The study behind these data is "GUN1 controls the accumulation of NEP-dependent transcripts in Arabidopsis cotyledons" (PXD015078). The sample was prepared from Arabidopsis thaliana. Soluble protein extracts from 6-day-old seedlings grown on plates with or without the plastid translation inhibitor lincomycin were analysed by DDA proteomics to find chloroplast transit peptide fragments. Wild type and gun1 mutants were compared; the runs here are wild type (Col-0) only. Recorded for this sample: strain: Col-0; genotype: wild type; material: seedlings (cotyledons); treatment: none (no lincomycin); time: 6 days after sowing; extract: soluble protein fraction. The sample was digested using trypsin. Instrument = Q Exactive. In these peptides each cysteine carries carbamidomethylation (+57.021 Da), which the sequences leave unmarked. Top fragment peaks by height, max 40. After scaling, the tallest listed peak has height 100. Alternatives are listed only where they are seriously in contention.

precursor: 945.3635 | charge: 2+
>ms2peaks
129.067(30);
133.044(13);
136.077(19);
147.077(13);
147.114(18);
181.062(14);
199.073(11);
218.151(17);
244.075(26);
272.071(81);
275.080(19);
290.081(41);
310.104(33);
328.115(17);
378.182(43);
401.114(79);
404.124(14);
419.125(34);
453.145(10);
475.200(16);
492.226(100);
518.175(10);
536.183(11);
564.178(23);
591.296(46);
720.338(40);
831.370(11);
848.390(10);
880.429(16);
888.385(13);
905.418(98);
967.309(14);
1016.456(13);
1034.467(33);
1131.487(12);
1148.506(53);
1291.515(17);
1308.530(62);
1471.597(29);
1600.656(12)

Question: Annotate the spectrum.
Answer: y1+ = 147.114, y2+ = 218.151, y3+ = 378.182, y4+ = 492.226, y5+ = 591.296, y6+ = 720.338, y7+ = 848.390, y8+ = 905.418, y9+ = 1034.467, y10+ = 1148.506, y11+ = 1308.530, y12+ = 1471.597, y13+ = 1600.656, b2+ = 290.081, b3+ = 419.125, y4-NH3+ = 475.200, y7-NH3+ = 831.370, y8-NH3+ = 888.385, y9-H2O+ = 1016.456, y10-NH3+ = 1131.487, y11-NH3+ = 1291.515, b2-H2O+ = 272.071, b3-H2O+ = 401.114, b4-H2O+ = 564.178, b7-H2O+ = 967.309, internal-CN = 275.080, internal-CNE = 404.124, internal-CEY = 453.145, immonium C(cam) = 133.044, immonium Y = 136.077

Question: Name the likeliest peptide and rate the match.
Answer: ECEYCNEGQEVNCAK
Estimated confidence: 99%
Alternative assignments: nothing close

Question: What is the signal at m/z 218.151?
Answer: That's y2+ at m/z 218.151, in other words the last 2 residues (AK), charge 1+.

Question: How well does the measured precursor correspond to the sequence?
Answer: Against the calculated m/z of 945.3586, the error is +5.2 ppm.

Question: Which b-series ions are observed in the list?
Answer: b2 and b3.